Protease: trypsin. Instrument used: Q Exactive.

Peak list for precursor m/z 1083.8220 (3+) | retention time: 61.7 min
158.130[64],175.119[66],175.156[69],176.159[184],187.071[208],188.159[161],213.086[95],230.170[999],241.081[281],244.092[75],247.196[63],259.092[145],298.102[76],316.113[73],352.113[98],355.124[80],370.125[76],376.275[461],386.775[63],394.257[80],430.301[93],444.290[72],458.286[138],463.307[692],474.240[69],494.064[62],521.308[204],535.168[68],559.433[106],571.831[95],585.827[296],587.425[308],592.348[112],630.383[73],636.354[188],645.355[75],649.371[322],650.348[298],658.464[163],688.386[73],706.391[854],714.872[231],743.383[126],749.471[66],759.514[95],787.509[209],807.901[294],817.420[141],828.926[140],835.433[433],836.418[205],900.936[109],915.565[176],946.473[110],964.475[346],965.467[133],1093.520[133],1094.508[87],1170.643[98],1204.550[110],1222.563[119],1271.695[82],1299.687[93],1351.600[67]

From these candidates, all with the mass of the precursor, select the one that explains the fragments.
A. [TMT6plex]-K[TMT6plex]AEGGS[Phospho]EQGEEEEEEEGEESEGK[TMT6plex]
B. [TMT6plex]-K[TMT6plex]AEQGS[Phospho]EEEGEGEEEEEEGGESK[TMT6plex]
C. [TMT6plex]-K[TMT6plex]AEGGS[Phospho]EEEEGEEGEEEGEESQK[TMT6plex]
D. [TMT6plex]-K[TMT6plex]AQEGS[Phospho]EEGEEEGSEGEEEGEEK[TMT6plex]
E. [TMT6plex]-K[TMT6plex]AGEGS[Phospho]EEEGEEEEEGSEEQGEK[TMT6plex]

[TMT6plex]-K[TMT6plex]AEQGS[Phospho]EEEGEGEEEEEEGGESK[TMT6plex], candidate B.

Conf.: firm, 99%
Labelled peaks:
y1	376.275
y2	463.307
y3	592.348
y4	649.371
y5	706.391
y6	835.433
y7	964.475
y8	1093.520
y9	1222.563
y10	1351.600
b1	587.425
b2	658.464
b3	787.509
b3^2	394.257
b4	915.565
b4^2	458.286
y5-H2O	688.386
y6-H2O	817.420
y7-H2O	946.473
y9-H2O	1204.550
b6-H3PO4^2	521.308
b7-H3PO4	1170.643
b7-H3PO4^2	585.827
b8-H3PO4	1299.687
b8-H3PO4^2	650.348
b9-H3PO4^2	714.872
b10-H3PO4^2	743.383
b11-H3PO4^2	807.901
b12-H3PO4^2	836.418
b13-H3PO4^2	900.936
b16-H3PO4^2	1094.508
a1	559.433
a3	759.514
internal EG	187.071
internal EE-H2O	241.081
internal GEG	244.092
internal EE	259.092
internal EEG-H2O	298.102
internal EEG	316.113
cleaved tag	230.170